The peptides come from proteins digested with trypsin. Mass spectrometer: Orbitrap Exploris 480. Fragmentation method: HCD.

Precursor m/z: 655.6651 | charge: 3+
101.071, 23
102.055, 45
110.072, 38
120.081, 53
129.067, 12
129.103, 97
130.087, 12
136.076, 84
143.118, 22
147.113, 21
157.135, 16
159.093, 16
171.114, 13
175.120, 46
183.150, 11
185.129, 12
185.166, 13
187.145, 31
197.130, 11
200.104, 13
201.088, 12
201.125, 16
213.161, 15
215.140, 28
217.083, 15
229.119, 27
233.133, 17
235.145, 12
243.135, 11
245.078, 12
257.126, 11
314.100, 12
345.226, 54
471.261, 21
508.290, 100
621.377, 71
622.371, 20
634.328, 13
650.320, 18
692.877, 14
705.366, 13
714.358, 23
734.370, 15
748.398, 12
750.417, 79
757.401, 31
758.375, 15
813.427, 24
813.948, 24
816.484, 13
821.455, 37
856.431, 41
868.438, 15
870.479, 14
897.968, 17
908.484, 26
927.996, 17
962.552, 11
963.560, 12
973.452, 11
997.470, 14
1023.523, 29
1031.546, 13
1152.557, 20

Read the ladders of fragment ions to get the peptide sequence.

Precursor: m/z 655.6651; charge: 3+; neutral mass: 1963.973 Da.

y ladder as read from the C-terminus, with water plus a proton (19.018) as the base:
y1 175.120: +156.102 = R
y3 345.226: +170.106 = tentatively A + V, or G + L/I, order unknown
y4 508.290: +163.064 = Y
y5 621.377: +113.087 = L/I
y6 750.417: +129.040 = E
y7 821.455: +71.038 = A
y8 908.484: +87.029 = S
y9 1023.523: +115.039 = D
y10 1152.557: +129.034 = E
From the end of the y ladder to the whole peptide (MH+): 812.42 = a gap, left open

b series, N-terminal end first, starting from the mass of a proton (1.007):
b2 215.140: +214.133 = tentatively L/I + T, order unknown
b4 471.261: +256.121 = possibly Q + Q
b6 714.358: +243.097 = tentatively D + Q, or E + N, or G + W, order unknown
b7 813.427: +99.069 = V

These singly charged ions give only part of the sequence: [214.133][256.121][243.097]VEDSAELY[170.106]R. L is written for L/I.

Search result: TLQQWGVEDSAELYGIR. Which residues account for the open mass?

214.133 = TL (calculated 214.132)
256.121 = QQ (calculated 256.117)
243.097 = WG (calculated 243.101)
170.106 = GI (calculated 170.106)
The whole peptide comes to 1963.964 Da, against 1963.973 measured.

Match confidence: high
Ion assignments: 101.071 (imm. Q) | 102.055 (imm. E) | 136.076 (imm. Y) | 143.118 (internal GI-CO) | 159.093 (imm. W) | 171.114 (internal GI) | 175.120 (y1+) | 187.145 (a2+) | 197.130 (b2-H2O+) | 201.088 (internal AE) | 201.125 (internal VE-CO) | 215.140 (b2+) | 229.119 (internal VE) | 243.135 (internal EL) | 245.078 (internal ED) | 257.126 (internal QQ) | 345.226 (y3+) | 471.261 (b4+) | 508.290 (y4+) | 621.377 (y5+) | 714.358 (b6+) | 750.417 (y6+) | 813.427 (b7+) | 821.455 (y7+) | 908.484 (y8+) | 1023.523 (y9+) | 1152.557 (y10+)
Likely co-fragmented peptide: TDLEGKNPLEYALQDMK (3+, m/z 655.66): 147.113 (y1+) | 217.083 (b2+) | 634.328 (y5+) | 705.366 (y6+) | 758.375 (b7+) | 997.470 (y8+)